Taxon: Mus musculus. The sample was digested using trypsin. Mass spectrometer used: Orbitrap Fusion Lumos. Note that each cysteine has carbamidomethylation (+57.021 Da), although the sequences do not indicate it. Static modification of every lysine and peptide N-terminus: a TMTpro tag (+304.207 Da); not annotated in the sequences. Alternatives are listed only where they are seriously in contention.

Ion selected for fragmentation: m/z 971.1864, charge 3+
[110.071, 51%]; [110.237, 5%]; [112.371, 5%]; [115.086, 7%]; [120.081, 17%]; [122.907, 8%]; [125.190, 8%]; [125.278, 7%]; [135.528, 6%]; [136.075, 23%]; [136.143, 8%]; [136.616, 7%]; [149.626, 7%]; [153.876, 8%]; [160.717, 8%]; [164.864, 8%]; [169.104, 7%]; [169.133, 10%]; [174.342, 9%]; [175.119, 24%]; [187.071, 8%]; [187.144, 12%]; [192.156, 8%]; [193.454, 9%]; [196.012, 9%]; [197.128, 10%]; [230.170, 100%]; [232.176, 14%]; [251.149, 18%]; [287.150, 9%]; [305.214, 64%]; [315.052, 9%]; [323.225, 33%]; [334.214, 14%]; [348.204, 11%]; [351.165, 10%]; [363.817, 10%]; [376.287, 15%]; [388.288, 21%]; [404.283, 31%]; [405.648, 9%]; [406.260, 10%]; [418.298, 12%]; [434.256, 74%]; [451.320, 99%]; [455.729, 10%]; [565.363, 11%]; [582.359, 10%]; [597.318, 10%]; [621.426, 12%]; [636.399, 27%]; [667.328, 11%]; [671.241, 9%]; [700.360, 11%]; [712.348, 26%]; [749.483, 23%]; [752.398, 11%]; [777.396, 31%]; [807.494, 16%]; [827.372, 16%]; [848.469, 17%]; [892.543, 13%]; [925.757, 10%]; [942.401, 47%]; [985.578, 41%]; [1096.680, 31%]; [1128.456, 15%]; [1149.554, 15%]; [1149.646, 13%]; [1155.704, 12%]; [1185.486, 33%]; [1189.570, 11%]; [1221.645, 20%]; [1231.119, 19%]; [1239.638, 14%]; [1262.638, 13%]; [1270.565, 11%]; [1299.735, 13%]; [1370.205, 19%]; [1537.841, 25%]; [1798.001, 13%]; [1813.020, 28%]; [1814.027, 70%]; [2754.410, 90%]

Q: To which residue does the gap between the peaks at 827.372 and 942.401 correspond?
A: Gap 115.029: asparagine (N) with deamidation, residue mass 115.027.

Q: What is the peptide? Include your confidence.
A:
  EYDDN[+0.9840]GEGITIFRPLHLANK (99%)

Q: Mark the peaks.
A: 110.071 [immonium H], 120.081 [immonium F], 136.075 [immonium Y], 305.214 [cleaved tag], 348.204 [int(PLH)], 406.260 [a1], 434.256 [b1], 451.320 [y1], 565.363 [y2], 597.318 [b2], 636.399 [y3], 712.348 [b3], 749.483 [y4], 807.494 [y11 2+], 827.372 [b4], 892.543 [y13 2+], 942.401 [b5], 985.578 [y15 2+], 1096.680 [y7], 1128.456 [b7], 1185.486 [b8], 1231.119 [b19 2+]

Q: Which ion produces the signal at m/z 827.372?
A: What appears at m/z 827.372 is b4, namely the first 4 residues (EYDD), charge 1+.

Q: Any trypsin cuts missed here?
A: There are none.

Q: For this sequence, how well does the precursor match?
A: The error is 0.0 ppm relative to the theoretical m/z of 971.1864.